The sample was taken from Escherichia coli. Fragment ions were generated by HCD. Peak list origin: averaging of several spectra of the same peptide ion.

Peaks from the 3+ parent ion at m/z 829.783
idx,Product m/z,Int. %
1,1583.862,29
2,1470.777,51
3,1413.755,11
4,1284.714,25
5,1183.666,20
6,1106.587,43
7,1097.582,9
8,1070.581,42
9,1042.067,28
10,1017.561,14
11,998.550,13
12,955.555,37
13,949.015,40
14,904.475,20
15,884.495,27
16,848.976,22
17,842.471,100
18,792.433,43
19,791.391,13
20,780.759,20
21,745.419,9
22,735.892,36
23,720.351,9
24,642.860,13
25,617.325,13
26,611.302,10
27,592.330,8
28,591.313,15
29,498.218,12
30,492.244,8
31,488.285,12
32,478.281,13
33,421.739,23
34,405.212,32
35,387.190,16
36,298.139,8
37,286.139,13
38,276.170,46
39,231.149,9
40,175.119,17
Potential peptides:
* FKESVEAILGETLDLPKELAER 99%
Elemental formula: C111H183N27O37
Monoisotopic mass: 2486.3268 Da
Matched intensity: 94%
Cleavages seen: 19 of 21
From protein: Threonine synthase (thrC, P00934)
Position in protein: 382-403
Protein's organism: Escherichia coli
Assigned peaks:
175.119  y1
488.285  y4
617.325  y5
745.419  y6
842.471  y7
421.739  y7^2
955.555  y8
478.281  y8^2
1070.581  y9
1183.666  y10
1284.714  y11
642.860  y11^2
1413.755  y12
1470.777  y13
735.892  y13^2
1583.862  y14
792.433  y14^2
848.976  y15^2
884.495  y16^2
949.015  y17^2
998.550  y18^2
1042.067  y19^2
1106.587  y20^2
780.759  y21^3
276.170  b2
405.212  b3
492.244  b4
591.313  b5
720.351  b6
791.391  b7
904.475  b8
1017.561  b9
1097.582  y20-H2O^2
387.190  SVEA internal